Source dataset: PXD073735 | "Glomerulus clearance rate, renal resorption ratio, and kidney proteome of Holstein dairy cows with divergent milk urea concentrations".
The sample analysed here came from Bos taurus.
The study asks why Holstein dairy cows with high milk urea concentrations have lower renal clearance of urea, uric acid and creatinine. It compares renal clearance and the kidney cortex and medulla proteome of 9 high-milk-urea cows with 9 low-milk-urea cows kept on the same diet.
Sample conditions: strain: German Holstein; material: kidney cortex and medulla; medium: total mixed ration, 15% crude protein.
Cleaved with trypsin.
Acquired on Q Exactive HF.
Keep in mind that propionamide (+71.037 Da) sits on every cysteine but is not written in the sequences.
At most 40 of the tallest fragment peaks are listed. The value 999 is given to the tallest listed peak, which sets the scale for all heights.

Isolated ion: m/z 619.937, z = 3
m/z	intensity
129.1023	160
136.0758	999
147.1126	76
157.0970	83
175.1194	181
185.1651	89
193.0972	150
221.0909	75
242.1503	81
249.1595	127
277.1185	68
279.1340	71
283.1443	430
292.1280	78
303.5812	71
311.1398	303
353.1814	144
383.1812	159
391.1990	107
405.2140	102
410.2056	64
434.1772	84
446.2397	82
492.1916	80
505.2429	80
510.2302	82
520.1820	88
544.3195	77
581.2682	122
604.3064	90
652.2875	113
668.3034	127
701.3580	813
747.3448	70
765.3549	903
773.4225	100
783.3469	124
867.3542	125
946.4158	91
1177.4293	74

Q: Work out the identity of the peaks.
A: 175.12 [y1 +R], 510.23 [y4 +SM[Oxidation]T], 581.27 [y5 +A], 668.30 [y6 +S], 765.35 [y7 +P], 383.18 [y7 2+], 311.14 [b2 +YF], 410.21 [b3 +V], 783.35 [b7], 946.42 [b8 +Y], 604.31 [y6-CH4SO], 701.36 [y7-CH4SO], 747.34 [y7-H2O], 283.14 [a2], 193.10 [int GY-CO], 221.09 [int GY], 136.08 [Imm-Y]

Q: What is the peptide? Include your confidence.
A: {"YFVQGMGYM[Oxidation]PSASM[Oxidation]TR": 0.95}

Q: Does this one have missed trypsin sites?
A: No missed sites.

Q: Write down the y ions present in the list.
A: y1, y4, y5, y6 and y7.

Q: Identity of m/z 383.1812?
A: That peak, m/z 383.1812, is y7 2+: the last 7 residues (PSASMTR), charge 2+.